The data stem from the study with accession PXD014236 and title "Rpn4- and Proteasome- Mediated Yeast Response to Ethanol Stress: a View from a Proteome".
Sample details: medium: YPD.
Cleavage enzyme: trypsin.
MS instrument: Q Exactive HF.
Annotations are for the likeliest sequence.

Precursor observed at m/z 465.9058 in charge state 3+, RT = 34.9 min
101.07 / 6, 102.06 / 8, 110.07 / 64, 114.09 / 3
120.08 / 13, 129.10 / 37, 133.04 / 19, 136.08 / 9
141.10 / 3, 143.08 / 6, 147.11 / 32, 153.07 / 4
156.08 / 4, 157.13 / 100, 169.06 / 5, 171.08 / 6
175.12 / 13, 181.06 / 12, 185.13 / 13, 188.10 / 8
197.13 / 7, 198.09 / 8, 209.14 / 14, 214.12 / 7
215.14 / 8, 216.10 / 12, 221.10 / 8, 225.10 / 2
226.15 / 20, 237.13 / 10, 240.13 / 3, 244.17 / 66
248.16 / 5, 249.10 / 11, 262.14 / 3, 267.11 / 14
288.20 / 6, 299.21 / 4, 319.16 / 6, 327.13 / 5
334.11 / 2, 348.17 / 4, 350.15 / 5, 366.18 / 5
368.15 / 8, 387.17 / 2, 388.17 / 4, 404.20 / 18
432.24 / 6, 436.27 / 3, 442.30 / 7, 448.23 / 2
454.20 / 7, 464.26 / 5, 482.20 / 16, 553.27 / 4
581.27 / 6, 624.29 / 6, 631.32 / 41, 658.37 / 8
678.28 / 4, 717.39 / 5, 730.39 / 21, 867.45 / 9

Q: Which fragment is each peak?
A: y1 +K = 147.11 | y2 +P = 244.17 | y3 +C[Carbamidomethyl] = 404.20 | y6 +GGL = 631.32 | y7 +V = 730.39 | y8 +H = 867.45 | b2 +AI = 185.13 | y1-H2O = 129.10 | y2-H2O = 226.15 | y3-NH3 = 387.17 | a2 = 157.13 | internal-NT-CO = 188.10 | internal-NT-H2O = 198.09 | internal-HV-CO = 209.14 | internal-VGG = 214.12 | internal-NT = 216.10 | internal-HV = 237.13 | internal-EH-H2O = 249.10 | internal-EH = 267.11 | internal-EHV-H2O = 348.17 | internal-TEH-H2O = 350.15 | internal-EHV = 366.18 | internal-TEH = 368.15 | internal-GGLC[Carbamidomethyl] = 388.17 | internal-NTEH = 482.20 | imm. E = 102.06 | imm. H = 110.07 | imm. C(cam) = 133.04

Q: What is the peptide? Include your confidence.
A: AINTEHVGGLC[Carbamidomethyl]PK (prob. 0.99)

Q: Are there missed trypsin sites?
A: No missed sites.

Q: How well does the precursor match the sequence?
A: The deviation from the calculated m/z of 465.9065 is -1.5 ppm.